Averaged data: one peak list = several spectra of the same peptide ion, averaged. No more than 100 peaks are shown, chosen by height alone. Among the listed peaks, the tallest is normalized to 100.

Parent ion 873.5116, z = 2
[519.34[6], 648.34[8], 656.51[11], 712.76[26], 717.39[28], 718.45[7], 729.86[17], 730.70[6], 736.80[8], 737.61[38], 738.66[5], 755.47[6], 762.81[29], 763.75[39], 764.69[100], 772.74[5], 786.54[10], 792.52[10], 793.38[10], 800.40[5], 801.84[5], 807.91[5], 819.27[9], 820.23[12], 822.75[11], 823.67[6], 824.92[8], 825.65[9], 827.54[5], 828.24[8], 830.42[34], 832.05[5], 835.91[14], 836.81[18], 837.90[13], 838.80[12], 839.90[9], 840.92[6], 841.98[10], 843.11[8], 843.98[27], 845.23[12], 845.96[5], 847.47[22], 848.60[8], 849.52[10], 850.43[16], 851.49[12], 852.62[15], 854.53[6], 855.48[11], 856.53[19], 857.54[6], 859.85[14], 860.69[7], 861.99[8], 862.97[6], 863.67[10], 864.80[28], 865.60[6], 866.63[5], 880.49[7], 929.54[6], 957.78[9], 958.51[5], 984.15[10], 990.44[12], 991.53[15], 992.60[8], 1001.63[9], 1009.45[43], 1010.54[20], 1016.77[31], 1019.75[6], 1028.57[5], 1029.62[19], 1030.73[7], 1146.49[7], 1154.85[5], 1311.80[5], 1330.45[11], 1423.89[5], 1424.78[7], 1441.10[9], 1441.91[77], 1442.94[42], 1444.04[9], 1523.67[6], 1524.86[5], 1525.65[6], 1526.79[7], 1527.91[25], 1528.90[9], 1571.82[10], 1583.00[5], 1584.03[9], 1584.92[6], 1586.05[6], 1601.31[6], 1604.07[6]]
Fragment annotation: [(717.39, "y6"), (880.49, "y7"), (1009.45, "y8"), (737.61, "b1"), (1029.62, "b3"), (1311.80, "b6"), (656.51, "b6²⁺"), (1571.82, "b8"), (991.53, "y8-H2O"), (849.52, "b2-NH3"), (1001.63, "a3"), (864.80, "parent-H2O²⁺"), (718.45, "y6 13C"), (738.66, "b1 13C"), (1010.54, "y8 13C"), (1030.73, "b3 13C")]
Candidate sequences:
1. (itraq8)-K(itraq8)EYPNAFIR - 0.98
Chemical formula: C67[13C]14H128N20[15N]2O20
Share of listed intensity explained: 20%
Protein's organism: Arabidopsis thaliana
Stretches of unproven order: P4-A6, F7-I8

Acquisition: Sample organism: Arabidopsis thaliana. Fragmentation | CID. Expect fragment mass errors of up to 0.5 m/z.